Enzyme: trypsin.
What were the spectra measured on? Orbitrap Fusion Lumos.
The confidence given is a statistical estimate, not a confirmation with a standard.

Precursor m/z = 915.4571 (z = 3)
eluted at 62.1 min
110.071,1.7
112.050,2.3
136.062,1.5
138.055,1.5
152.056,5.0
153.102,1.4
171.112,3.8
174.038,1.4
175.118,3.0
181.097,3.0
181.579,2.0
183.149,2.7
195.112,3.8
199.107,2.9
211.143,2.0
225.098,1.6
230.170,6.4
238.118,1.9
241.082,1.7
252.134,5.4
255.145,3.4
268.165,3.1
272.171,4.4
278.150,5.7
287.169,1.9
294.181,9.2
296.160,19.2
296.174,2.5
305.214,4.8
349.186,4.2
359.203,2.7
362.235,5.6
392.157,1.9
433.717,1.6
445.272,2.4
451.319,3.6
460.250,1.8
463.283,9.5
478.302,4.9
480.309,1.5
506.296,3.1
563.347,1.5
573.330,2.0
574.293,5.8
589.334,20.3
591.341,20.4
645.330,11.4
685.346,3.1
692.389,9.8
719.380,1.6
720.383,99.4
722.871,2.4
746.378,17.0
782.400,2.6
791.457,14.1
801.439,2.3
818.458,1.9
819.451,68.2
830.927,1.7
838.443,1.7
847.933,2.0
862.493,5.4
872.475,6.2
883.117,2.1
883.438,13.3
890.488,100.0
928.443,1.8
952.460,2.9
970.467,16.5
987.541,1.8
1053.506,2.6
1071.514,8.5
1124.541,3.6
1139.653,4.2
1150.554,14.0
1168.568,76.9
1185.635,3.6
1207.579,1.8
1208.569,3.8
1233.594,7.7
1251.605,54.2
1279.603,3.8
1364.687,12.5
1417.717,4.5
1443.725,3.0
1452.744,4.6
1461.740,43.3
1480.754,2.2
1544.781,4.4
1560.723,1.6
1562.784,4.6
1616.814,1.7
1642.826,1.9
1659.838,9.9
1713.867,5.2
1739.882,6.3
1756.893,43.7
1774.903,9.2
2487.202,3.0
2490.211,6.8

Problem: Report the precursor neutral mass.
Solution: The m/z less the proton mass (1.00728), all multiplied by 3, is 2743.349 Da.

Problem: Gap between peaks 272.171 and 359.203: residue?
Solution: The separation is 87.032, consistent with serine (S) at residue mass 87.032.

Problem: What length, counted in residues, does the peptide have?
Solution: Residues: 23.

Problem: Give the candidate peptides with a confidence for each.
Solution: {"(+304.21)-GTQEVAPPTPLT(+79.97)PTSHTANTSPR": "very high, 99%"}

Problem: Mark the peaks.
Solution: y1 +R (175.118); y2 +P (272.171); y3 +S (359.203); y4 +T (460.250); y5 +N (574.293); y6 +A (645.330); y7 +T (746.378); y8 +H (883.438); y9 +S (970.467); y10 +T (1071.514); y11 +P (1168.568); b1 +(+304.21)-G (362.235); b2 +T (463.283); b3 +Q (591.341); b4 +E (720.383); b5 +V (819.451); b6 +A (890.488); b7 +P (987.541); b9 +PT (1185.635); b14 (1774.903); y2-NH3 (255.145); y9-H2O (952.460); y10-H2O (1053.506); y11-H2O (1150.554); y12-H3PO4 (1251.605); y13-H3PO4 (1364.687); y14-H3PO4 (1461.740); y15-H3PO4 (1562.784); y16-H3PO4 (1659.838); b2-H2O (445.272); b3-H2O (573.330); b5-H2O (801.439); b6-H2O (872.475); b14-H2O (1756.893); a3 (563.347); a4 (692.389); a5 (791.457); a6 (862.493); int. VA (171.112); int. PT-H2O (181.097); int. PL-CO (183.149); int. PP (195.112); int. PT (199.107); int. PL (211.143); int. SH (225.098); int. VAP (268.165); int. PPT-H2O (278.150); int. PPT (296.160); int. PLT(+79.97) (392.157); int. PPTPL (506.296); H immonium (110.071); cleaved tag (305.214)